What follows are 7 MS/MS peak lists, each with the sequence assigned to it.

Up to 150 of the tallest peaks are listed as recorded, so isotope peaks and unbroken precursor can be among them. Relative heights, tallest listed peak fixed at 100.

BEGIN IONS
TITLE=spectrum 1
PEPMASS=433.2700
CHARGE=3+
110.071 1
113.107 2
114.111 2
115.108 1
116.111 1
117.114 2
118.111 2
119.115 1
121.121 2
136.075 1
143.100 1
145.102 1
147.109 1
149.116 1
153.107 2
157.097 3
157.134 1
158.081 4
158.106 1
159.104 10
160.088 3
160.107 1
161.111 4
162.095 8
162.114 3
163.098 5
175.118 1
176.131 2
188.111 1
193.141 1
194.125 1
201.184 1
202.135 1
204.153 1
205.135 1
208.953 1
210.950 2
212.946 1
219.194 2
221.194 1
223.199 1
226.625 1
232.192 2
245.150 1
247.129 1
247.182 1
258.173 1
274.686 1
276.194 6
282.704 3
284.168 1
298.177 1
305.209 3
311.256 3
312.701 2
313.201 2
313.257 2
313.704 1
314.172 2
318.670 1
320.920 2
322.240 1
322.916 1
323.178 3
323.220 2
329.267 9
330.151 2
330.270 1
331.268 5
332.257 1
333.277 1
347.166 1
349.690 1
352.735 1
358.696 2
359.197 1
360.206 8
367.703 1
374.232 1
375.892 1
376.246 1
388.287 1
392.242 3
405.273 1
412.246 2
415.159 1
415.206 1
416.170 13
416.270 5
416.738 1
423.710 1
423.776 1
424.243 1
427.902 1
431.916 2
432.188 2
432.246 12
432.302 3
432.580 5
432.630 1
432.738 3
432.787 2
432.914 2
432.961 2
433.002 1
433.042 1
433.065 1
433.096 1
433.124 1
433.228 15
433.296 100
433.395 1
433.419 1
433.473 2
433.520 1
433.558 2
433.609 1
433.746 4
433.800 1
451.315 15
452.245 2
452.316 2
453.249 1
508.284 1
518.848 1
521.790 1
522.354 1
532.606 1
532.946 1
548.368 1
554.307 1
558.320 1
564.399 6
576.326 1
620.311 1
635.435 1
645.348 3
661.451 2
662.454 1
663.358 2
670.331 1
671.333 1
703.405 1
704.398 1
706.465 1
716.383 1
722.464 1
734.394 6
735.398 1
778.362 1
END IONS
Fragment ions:
451.315,y1 +K[+304.2054]
564.399,y2 +L
282.704,y2²⁺
635.435,y3 +A
722.464,y4 +S
392.242,b1 +[+304.2054]-S
576.326,b3 +PS
663.358,b4 +S
734.394,b5 +A
352.735,y4-H2O²⁺
558.320,b3-H2O
645.348,b4-H2O
716.383,b5-H2O
305.209,cleaved tag
113.107,reporter
114.111,reporter
115.108,reporter
116.111,reporter
117.114,reporter
118.111,reporter
119.115,reporter
121.121,reporter
452.316,y1 iso1
735.398,b5 iso1
Possible identities: {"[+304.2054]-SPSSALK[+304.2054]": "99%"}
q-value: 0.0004; Order not shown by the fragments: P2-S3

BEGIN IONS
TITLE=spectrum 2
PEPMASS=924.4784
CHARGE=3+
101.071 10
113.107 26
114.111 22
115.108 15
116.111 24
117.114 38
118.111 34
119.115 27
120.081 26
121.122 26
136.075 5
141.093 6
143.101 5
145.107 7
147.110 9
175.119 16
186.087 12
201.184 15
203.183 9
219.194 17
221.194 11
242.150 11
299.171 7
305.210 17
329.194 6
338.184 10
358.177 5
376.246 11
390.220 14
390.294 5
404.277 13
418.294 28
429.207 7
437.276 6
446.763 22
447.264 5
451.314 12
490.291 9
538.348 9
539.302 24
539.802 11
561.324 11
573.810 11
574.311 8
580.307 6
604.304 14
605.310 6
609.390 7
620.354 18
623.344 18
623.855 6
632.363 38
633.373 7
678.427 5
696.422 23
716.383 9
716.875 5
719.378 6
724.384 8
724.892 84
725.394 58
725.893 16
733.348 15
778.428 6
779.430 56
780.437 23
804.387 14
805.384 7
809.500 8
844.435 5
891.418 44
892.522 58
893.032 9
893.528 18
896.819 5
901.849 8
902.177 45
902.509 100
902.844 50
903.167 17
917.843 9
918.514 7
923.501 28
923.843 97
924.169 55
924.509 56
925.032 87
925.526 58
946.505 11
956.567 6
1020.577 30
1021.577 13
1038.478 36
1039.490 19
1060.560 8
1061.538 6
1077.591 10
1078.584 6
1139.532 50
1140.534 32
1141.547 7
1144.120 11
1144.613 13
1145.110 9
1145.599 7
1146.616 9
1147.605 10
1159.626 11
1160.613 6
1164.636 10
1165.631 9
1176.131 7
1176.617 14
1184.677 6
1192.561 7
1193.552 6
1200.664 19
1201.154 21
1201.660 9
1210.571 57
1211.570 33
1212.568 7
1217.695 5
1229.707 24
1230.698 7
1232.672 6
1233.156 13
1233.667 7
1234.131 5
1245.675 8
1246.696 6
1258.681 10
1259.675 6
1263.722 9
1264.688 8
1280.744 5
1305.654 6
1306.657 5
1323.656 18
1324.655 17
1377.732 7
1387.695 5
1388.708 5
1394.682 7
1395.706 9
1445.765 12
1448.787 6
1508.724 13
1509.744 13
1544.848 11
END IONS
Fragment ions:
175.119,y1 +R
604.304,y5
733.348,y6 +E
804.387,y7 +A
891.418,y8 +S
1038.478,y9 +F
1139.532,y10 +T
1210.571,y11 +A
1323.656,y12 +L
1394.682,y13 +A
1508.724,y14 +N
376.246,b1 +[+304.2054]-A
490.291,b2 +N
561.324,b3 +A
632.363,b4 +A
779.430,b5 +F
892.522,b6 +L
1020.577,b7 +Q
1077.591,b8 +G
1164.636,b9 +S
1263.722,b10 +V
1377.732,b11 +N
1448.787,b12 +A
329.194,y3-H2O
358.177,y6-H2O²⁺
1192.561,y11-H2O
1305.654,y12-H2O
1061.538,y20-H2O²⁺
1060.560,b8-NH3
1146.616,b9-H2O
1147.605,b9-NH3
1245.675,b10-H2O
1246.696,b10-NH3
1544.848,b13-NH3
186.087,int(NA)
242.150,int(LQ)
299.171,int(LQG)
101.071,imm. Q
305.210,cleaved tag
113.107,reporter
114.111,reporter
115.108,reporter
116.111,reporter
117.114,reporter
118.111,reporter
119.115,reporter
121.122,reporter
605.310,y5 iso1
780.437,b5 iso1
805.384,y7 iso1
893.528,b6 iso1
1021.577,b7 iso1
1039.490,y9 iso1
1140.534,y10 iso1
1141.547,y10 iso2
1165.631,b9 iso1
1211.570,y11 iso1
1212.568,y11 iso2
1306.657,y12-H2O iso1
1324.655,y12 iso1
Possible identities: {"[+304.2054]-ANAAFLQGSVNALATFSAEQETAR": "99%"}
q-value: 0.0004; Order not shown by the fragments: Q20-A23

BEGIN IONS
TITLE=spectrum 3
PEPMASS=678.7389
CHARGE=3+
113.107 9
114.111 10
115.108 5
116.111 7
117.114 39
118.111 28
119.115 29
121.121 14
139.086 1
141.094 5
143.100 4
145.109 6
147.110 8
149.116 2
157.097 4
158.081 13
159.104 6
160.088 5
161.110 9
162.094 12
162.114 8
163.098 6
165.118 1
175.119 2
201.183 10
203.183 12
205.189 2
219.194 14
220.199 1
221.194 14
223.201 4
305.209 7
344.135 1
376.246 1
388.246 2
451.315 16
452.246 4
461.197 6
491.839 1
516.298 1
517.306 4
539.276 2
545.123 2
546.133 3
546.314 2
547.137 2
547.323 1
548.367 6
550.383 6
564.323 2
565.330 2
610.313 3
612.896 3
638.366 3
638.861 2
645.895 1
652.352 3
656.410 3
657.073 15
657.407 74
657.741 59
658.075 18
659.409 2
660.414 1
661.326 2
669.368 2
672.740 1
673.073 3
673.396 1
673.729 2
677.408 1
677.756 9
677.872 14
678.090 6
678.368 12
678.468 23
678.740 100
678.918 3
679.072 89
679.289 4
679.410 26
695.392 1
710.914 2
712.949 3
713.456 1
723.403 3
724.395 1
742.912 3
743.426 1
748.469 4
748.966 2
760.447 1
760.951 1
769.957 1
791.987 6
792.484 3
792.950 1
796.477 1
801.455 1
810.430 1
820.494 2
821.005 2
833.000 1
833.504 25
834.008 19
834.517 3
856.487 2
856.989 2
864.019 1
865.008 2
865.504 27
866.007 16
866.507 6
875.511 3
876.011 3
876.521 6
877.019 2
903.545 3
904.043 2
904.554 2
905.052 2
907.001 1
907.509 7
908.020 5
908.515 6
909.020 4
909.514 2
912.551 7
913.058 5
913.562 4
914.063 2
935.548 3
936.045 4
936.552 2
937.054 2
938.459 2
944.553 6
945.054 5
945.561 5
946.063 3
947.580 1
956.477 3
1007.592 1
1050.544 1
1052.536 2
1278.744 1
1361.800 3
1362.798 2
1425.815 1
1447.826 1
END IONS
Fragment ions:
451.315,y1 +K[+304.2054]
550.383,y2 +V
491.839,y3²⁺ +K[+304.2054]
612.896,y6²⁺ +GGQ
656.410,y7²⁺ +S
712.949,y8²⁺ +L
748.469,y9²⁺ +A
791.987,y10²⁺ +S
452.246,b1 +[+304.2054]-M[+15.9949]
539.276,b2 +S
610.313,b3 +A
723.403,b4 +L
810.430,b5 +S
1052.536,b8 +GGQ
742.912,b9²⁺ +K[+304.2054]
546.314,b3-CH4SO
657.407,p-CH4SO³⁺
672.740,p-H2O³⁺
673.073,p-NH3³⁺
678.740,p³⁺
305.209,cleaved tag
113.107,reporter
114.111,reporter
115.108,reporter
116.111,reporter
117.114,reporter
118.111,reporter
119.115,reporter
121.121,reporter
657.741,p-CH4SO³⁺ iso1
658.075,p-CH4SO³⁺ iso2
679.072,p³⁺ iso1
679.410,p³⁺ iso2
713.456,y8²⁺ iso1
748.966,y9²⁺ iso1
792.484,y10²⁺ iso1
Possible identities: {"[+304.2054]-M[+15.9949]SALSGGQK[+304.2054]VK[+304.2054]": "90%"}
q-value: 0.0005; Order not shown by the fragments: G6-Q8

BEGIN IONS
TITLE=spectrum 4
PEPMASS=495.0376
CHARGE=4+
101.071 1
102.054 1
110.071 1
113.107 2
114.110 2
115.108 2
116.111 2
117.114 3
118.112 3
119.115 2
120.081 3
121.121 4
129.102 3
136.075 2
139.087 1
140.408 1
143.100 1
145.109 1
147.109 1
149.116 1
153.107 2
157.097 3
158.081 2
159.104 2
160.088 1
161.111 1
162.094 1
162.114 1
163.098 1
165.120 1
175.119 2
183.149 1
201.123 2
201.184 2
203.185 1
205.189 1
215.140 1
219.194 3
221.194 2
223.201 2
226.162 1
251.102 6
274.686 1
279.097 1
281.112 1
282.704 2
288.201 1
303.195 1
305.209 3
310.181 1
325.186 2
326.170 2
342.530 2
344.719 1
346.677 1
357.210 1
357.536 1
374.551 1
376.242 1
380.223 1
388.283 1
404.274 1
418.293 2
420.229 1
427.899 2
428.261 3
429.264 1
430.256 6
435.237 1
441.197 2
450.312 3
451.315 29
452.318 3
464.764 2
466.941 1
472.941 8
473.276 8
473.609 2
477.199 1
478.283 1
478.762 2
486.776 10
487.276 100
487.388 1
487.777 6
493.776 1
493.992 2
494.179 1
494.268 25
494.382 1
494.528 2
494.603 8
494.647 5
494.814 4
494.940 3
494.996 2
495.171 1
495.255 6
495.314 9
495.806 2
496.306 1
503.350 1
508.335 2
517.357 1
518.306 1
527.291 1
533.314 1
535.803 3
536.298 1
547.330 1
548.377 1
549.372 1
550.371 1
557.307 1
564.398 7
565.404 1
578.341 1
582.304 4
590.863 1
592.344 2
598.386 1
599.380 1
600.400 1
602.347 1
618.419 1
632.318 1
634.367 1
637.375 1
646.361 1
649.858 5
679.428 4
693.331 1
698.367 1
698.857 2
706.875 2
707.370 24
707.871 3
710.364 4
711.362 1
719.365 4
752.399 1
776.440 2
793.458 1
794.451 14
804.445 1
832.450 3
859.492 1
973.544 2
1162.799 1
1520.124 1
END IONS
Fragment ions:
451.315,y1 +K[+304.2054]
226.162,y1²⁺
564.398,y2 +L
282.704,y2²⁺
679.428,y3 +D
794.451,y4 +D
344.719,b3²⁺ +[+304.2054]-RVQ
430.256,b5²⁺ +GN
973.544,b6 +N
487.276,b6²⁺
535.803,b7²⁺ +P
592.344,b8²⁺ +L
649.858,b9²⁺ +D
707.370,b10²⁺ +D
776.440,y4-H2O
478.762,b6-NH3²⁺
527.291,b7-NH3²⁺
698.367,b10-H2O²⁺
698.857,b10-NH3²⁺
325.186,int(NPL)
326.170,int(PLD)
441.197,int(PLDD)
101.071,imm. Q
305.209,cleaved tag
113.107,reporter
114.110,reporter
115.108,reporter
116.111,reporter
117.114,reporter
118.112,reporter
119.115,reporter
121.121,reporter
452.318,y1 iso1
487.777,b6²⁺ iso1
565.404,y2 iso1
707.871,b10²⁺ iso1
Possible identities: {"[+304.2054]-RVQGNNPLDDLK[+304.2054]": "99%"}
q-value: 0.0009; Order not shown by the fragments: R1-Q3, G4-N5

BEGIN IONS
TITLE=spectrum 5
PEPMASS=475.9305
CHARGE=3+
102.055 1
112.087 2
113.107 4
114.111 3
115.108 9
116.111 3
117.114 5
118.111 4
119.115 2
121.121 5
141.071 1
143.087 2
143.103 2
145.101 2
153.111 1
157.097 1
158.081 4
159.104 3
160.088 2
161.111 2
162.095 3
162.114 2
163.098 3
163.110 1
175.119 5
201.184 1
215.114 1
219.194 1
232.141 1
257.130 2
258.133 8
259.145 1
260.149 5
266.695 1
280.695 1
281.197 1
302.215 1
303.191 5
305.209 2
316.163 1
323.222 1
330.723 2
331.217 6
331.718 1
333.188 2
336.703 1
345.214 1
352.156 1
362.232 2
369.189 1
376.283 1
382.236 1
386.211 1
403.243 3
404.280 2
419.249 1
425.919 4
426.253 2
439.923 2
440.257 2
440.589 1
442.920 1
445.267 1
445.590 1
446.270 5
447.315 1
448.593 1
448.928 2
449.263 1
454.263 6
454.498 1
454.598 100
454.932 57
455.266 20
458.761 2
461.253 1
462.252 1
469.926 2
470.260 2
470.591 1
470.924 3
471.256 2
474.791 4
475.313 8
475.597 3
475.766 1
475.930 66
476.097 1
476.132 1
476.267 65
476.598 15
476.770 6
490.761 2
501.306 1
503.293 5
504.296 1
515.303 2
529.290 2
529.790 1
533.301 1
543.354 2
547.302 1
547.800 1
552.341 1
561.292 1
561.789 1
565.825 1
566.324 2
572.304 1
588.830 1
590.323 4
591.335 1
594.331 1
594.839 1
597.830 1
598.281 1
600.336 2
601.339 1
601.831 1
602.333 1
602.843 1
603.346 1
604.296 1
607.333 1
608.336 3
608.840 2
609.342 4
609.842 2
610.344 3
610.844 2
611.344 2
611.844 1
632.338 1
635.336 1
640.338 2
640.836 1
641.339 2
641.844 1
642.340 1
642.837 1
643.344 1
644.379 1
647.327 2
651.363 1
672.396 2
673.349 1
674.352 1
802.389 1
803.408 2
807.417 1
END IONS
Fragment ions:
175.119,y1 +R
232.141,y2 +G
333.188,y3 +T
446.270,y4 +L
503.293,y5 +G
590.323,y6 +S
369.189,y7²⁺ +M[+15.9949]
404.280,b1 +[+304.2054]-V
280.695,b2²⁺ +R
345.214,b3²⁺ +E
462.252,b5²⁺ +M[+15.9949]S
490.761,b6²⁺ +G
547.302,b7²⁺ +L
597.830,b8²⁺ +T
215.114,y2-NH3
316.163,y3-NH3
543.354,b2-NH3
672.396,b3-NH3
336.703,b3-NH3²⁺
376.283,a1
454.598,p-CH4SO³⁺
469.926,p-H2O³⁺
475.930,p³⁺
102.055,imm. E
112.087,imm. R-NH3
113.107,reporter
114.111,reporter
115.108,reporter
116.111,reporter
117.114,reporter
118.111,reporter
119.115,reporter
121.121,reporter
281.197,b2²⁺ iso1
454.932,p-CH4SO³⁺ iso1
455.266,p-CH4SO³⁺ iso2
470.260,p-H2O³⁺ iso1
470.591,p-H2O³⁺ iso2
476.267,p³⁺ iso1
476.598,p³⁺ iso2
504.296,y5 iso1
547.800,b7²⁺ iso1
Possible identities: {"[+304.2054]-VREM[+15.9949]SGLTGR": "90%"}
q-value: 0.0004; Order not shown by the fragments: none

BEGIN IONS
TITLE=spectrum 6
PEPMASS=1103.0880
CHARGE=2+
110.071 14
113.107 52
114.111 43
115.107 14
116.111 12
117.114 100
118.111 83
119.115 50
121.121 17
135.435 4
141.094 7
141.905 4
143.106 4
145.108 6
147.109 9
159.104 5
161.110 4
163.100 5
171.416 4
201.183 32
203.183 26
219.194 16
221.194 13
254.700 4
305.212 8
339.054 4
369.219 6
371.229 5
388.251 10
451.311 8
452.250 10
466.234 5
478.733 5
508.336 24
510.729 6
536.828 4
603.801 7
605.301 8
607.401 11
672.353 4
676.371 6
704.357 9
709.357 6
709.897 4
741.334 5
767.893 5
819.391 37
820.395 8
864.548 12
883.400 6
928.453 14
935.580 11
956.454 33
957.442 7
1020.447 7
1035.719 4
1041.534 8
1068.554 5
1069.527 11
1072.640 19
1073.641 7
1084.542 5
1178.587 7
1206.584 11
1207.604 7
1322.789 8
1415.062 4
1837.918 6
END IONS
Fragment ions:
451.311,y1 +K[+304.2054]
508.336,y2 +G
607.401,y3 +V
864.548,y6 +GTV
935.580,y7 +A
1072.640,y8 +H
536.828,y8²⁺
1322.789,y10 +HI
452.250,b1 +[+304.2054]-M[+15.9949]
883.400,b5
1020.447,b6 +H
605.301,b3-CH4SO
819.391,b5-CH4SO
956.454,b6-CH4SO
110.071,imm. H
305.212,cleaved tag
113.107,reporter
114.111,reporter
115.107,reporter
116.111,reporter
117.114,reporter
118.111,reporter
119.115,reporter
121.121,reporter
820.395,b5-CH4SO iso1
1073.641,y8 iso1
Possible identities: {"[+304.2054]-M[+15.9949]C[+57.0215]GVDHIHAGTVVGK[+304.2054]": "99%"}
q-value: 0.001; Order not shown by the fragments: C2-D5, G10-V12

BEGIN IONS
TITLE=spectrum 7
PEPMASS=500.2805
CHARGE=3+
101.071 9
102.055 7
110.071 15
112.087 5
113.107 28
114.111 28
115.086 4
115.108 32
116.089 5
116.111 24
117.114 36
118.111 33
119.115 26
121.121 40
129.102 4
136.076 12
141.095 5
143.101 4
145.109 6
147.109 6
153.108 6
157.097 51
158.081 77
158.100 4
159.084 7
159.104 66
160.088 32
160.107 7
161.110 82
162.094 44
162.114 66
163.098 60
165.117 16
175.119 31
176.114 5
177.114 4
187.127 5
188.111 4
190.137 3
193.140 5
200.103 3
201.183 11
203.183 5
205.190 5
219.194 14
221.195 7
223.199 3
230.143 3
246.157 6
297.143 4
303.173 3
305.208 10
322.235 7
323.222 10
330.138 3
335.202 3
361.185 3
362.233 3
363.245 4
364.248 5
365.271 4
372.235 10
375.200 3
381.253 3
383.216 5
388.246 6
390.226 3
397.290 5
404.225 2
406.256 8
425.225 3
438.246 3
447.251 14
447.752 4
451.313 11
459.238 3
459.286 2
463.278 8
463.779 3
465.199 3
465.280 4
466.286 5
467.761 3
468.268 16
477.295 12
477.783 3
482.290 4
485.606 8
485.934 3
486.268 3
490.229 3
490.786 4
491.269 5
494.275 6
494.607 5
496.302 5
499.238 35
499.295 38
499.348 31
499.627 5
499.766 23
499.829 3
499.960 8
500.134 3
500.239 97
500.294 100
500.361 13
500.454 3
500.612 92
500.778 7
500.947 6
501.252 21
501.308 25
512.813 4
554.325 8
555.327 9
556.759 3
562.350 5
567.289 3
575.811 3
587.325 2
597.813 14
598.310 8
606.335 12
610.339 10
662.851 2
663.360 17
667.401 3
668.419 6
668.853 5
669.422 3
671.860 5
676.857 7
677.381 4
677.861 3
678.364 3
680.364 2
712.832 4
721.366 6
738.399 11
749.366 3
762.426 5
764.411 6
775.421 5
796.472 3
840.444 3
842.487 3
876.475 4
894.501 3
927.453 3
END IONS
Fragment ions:
175.119,y1 +R
459.286,y3 +QR
230.143,y3²⁺
447.251,y7²⁺
406.256,b1 +[+304.2054]-T
477.295,b2 +A
606.335,b3 +E
764.411,b5 +TG
927.453,b6 +Y
662.851,b9²⁺ +IQR
555.327,y4-NH3
775.421,y6-NH3
876.475,y7-NH3
438.246,y7-H2O²⁺
494.275,p-H2O³⁺
101.071,imm. Q
102.055,imm. E
112.087,imm. R-NH3
136.076,imm. Y
113.107,reporter
114.111,reporter
115.108,reporter
116.111,reporter
117.114,reporter
118.111,reporter
119.115,reporter
121.121,reporter
447.752,y7²⁺ iso1
494.607,p-H2O³⁺ iso1
Possible identities: {"[+304.2054]-TAETGYIQRR": "90%"}
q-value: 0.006; Order not shown by the fragments: T4-G5, Q8-R9

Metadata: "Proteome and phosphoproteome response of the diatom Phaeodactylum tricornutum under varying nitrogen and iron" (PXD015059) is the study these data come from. The material is from Phaeodactylum tricornutum. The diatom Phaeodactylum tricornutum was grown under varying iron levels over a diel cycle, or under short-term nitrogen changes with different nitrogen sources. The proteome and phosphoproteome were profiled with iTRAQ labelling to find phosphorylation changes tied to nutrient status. Protein digestion was performed with trypsin. What were the spectra measured on? LTQ Orbitrap Velos.